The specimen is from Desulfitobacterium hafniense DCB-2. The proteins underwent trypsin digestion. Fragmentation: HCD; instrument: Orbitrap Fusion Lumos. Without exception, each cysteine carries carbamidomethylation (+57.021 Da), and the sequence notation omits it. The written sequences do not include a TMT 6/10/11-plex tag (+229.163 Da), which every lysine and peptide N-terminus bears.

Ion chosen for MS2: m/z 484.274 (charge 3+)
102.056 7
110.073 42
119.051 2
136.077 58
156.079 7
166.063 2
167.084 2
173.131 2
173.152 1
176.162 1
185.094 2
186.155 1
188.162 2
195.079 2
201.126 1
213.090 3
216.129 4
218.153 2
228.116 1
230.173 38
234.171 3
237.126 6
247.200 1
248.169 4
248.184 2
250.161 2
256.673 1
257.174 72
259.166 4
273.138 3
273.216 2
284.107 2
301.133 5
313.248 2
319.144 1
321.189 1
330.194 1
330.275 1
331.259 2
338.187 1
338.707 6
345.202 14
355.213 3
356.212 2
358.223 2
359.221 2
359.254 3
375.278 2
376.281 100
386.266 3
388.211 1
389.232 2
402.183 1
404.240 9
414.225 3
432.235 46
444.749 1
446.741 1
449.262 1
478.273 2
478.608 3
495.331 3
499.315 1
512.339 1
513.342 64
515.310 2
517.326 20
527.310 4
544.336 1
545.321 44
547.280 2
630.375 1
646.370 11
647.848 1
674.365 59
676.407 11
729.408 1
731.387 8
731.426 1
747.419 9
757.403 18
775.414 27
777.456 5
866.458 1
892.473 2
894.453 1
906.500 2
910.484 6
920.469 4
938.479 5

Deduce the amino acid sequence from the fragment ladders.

The 3+ precursor ion, m/z 484.274, has neutral mass 1449.800 Da.

y-ion series, C-terminus onward, starting at 19.018 (water plus a proton):
y1 376.281: +357.263 = K(+229.16)
y2 513.342: +137.061 = H
y3 676.407: +163.065 = Y
y4 777.456: +101.049 = T
y5 906.500: +129.044 = E
Delta (MH+ - last y): 544.31 = unidentified residues

With a proton (1.007) as the starting point, the b ladder from the N-terminus reads:
b1 345.202: +344.195 = D with the terminal +229.16
b2 432.235: +87.033 = S
b3 545.321: +113.086 = L/I
b4 674.365: +129.044 = E
b5 775.414: +101.049 = T
b6 938.479: +163.065 = Y
From: last b ion; to: whole peptide (MH+ - H2O); difference: 494.32 = perhaps H + K(+229.16) (order unknown)

The spectrum is assigned to DSIETYHK, calculated mass 1449.787 Da. Note that the steps do not separate L from I.

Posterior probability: 99%
Matched peaks: 102.056 (imm(E)), 110.073 (imm(H)), 136.077 (imm(Y)), 173.131 (internal SI-CO), 201.126 (internal SI), 230.173 (cleaved tag), 257.174 (y(2)++), 273.138 (internal YH-CO), 301.133 (internal YH), 330.194 (y(3)-NH3++), 338.707 (y(3)++), 345.202 (b(1)), 359.254 (y(1)-NH3), 376.281 (y(1)), 389.232 (y(4)++), 402.183 (internal TYH), 404.240 (a(2)), 414.225 (b(2)-H2O), 432.235 (b(2)), 444.749 (y(5)-H2O++), 478.273 (prec-H2O+++), 478.608 (prec-H2O+++ 13C), 495.331 (y(2)-H2O), 513.342 (y(2)), 517.326 (a(3)), 527.310 (b(3)-H2O), 545.321 (b(3)), 646.370 (a(4)), 674.365 (b(4)), 676.407 (y(3)), 747.419 (a(5)), 757.403 (b(5)-H2O), 775.414 (b(5)), 777.456 (y(4)), 906.500 (y(5)), 910.484 (a(6)), 920.469 (b(6)-H2O), 938.479 (b(6))